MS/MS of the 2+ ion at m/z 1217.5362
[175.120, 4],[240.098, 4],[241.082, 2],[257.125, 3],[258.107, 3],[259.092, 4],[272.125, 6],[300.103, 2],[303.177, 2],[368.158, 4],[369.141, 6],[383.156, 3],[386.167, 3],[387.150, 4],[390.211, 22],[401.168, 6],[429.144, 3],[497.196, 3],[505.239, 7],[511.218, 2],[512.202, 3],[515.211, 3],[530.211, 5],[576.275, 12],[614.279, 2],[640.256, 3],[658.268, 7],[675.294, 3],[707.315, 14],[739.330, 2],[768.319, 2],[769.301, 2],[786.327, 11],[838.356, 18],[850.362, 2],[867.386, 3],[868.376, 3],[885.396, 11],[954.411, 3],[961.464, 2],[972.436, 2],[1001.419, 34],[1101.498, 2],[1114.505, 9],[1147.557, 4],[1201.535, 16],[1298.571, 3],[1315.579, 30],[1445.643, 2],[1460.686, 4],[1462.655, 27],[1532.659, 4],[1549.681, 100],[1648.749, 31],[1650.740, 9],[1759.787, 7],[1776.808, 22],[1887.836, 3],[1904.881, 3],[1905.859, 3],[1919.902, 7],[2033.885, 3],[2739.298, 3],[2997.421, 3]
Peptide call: DGVEEQQVSFNSIYMMADSGAR
Estimated probability: 99%
Formula: C101H156N28O38S2 | Mass error: +0.1 ppm | Matched intensity: 88% | Bond coverage: 18 of 21 | Source protein: DNA-directed RNA polymerase subunit beta' (rpoC, A0A7H8UAG5) | Residues: 710-731 | Species: Enterobacter cloacae | Order not shown by the fragments: D1-V3, G20-A21
What each peak is:
y1: 175.120
internal EQ-18: 240.098
internal EE-18: 241.082
internal QQ: 257.125
internal EQ: 258.107
internal EE: 259.092
b3: 272.125
y3: 303.177
internal EQQ-18: 368.158
internal EEQ-18: 369.141
b4-18: 383.156
internal EQQ: 386.167
internal EEQ: 387.150
y4: 390.211
b4: 401.168
y5: 505.239
b5-18: 512.202
internal EEQQ: 515.211
b5: 530.211
y6: 576.275
b6-18: 640.256
b6: 658.268
y7: 707.315
b7-18: 768.319
b7-17: 769.301
b7: 786.327
y8: 838.356
b8-18: 867.386
b8-17: 868.376
b8: 885.396
b9-18: 954.411
b9: 972.436
y9: 1001.419
y10: 1114.505
y11: 1201.535
y12: 1315.579
y13: 1462.655
y14-17: 1532.659
y14: 1549.681
y15: 1648.749
y16-17: 1759.787
y16: 1776.808
y17-17: 1887.836
y17: 1904.881

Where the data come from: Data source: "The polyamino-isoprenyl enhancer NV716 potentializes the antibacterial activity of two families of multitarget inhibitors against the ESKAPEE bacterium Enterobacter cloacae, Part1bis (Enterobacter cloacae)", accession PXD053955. Species sampled: Enterobacter cloacae. The study tests whether the membrane-permeabilizing enhancer NV716 lets oxadiazolone (OX) and cyclipostin/cyclophostin (CyC) inhibitors act on Enterobacter cloacae. It identifies their protein targets by click-chemistry activity-based protein profiling. Cultures were treated with alkyne probes iBPyneOX or CyC32yne plus NV716, or DMSO plus NV716 as the control. Biotin-clicked proteins were enriched on streptavidin and compared by label-free quantification. Sample details: strain: ATCC 23355; material: cell lysate; extract: streptavidin enrichment of click-labelled proteins. The protein sample was treated with trypsin for digestion. MS used: Q Exactive Plus. Fragments with a clear isotope pattern were recalculated as singly charged ions.